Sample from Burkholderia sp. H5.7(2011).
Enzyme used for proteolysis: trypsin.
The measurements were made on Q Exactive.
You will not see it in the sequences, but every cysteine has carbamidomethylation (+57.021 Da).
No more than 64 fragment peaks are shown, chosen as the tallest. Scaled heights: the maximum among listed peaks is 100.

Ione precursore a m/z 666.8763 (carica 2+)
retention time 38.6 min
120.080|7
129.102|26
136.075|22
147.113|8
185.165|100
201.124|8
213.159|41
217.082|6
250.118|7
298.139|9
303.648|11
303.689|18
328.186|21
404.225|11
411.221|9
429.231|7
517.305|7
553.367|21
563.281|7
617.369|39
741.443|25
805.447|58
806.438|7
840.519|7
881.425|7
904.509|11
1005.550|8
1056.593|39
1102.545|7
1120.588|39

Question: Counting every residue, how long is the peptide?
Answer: Residue count: 12.

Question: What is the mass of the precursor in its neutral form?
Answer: 1331.738 Da, from (m/z − 1.00728) × 2.

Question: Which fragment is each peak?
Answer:
147.113,y1 +K
617.369,y5
805.447,y7 +ST
904.509,y8 +V
1005.550,y9 +T
1120.588,y10 +D
213.159,b2 +LV
328.186,b3 +D
429.231,b4 +T
129.102,y1-H2O
553.367,y5-CH4SO
840.519,y8-CH4SO
1056.593,y10-CH4SO
411.221,b4-H2O
185.165,a2
201.124,internal-TV
217.082,internal-DT

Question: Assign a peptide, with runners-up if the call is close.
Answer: LVDTVSTPM[Oxidation]LLK - 0.99

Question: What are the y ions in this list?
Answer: y1, y5, y7, y8, y9 and y10.